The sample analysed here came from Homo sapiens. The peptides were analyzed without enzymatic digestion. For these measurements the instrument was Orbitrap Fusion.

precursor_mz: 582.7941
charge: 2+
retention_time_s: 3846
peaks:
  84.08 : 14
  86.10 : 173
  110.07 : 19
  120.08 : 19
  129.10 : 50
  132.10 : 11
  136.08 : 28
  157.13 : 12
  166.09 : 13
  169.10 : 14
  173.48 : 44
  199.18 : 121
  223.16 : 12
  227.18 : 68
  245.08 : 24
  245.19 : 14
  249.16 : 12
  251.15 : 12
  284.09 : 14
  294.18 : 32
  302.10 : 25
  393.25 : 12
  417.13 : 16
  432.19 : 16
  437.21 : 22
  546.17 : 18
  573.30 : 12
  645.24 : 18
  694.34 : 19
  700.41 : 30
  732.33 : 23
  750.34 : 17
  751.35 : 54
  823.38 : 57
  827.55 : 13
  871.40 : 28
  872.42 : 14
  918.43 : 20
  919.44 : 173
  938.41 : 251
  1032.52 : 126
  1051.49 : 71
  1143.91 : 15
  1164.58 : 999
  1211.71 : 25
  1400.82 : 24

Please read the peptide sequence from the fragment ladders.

The uncharged mass of the precursor at m/z 582.7941 (2+) is 1163.574 Da.

y ions, from the C-terminus, starting at water plus a proton (19.018):
y1 166.09: +147.07 = F
y2 294.18: +128.09 = K
y3 393.25: +99.07 = V
y? 694.34: +301.09 = perhaps D + W (order unknown)
y? 823.38: +129.04 = E
y? 938.41: +115.03 = D
y? 1051.49: +113.08 = L/I
From the final y ion to the full peptide (MH+): 113.09 = L/I

The b series is read from the N-terminus and starts from a proton (1.007):
b2 227.18: +226.17 = maybe L/I + L/I
b? 871.40: +644.22 = an open gap
From the last b ion up to MH+ less water: 275.17 = perhaps F + K (order unknown)

Result: LLDE{301.09}VKF, incomplete where a mass is shown. L stands for leucine or isoleucine, which have the same mass.

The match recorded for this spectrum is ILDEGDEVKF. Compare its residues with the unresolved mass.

- GDE: calculated 301.091, observed 301.09
The peptide's calculated mass is 1163.571 Da.

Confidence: 0.99
Peaks accounted for:
- 84.08: Imm-K-NH3
- 86.10: Imm-L/I
- 120.08: Imm-F
- 166.09: y1
- 199.18: a2
- 227.18: b2
- 284.09: int DEG-H2O
- 294.18: y2
- 302.10: int DEG
- 393.25: y3
- 417.13: int DEGD
- 694.34: y6
- 823.38: y7
- 871.40: b8
- 938.41: y8
- 1051.49: y9
- 1164.58: parent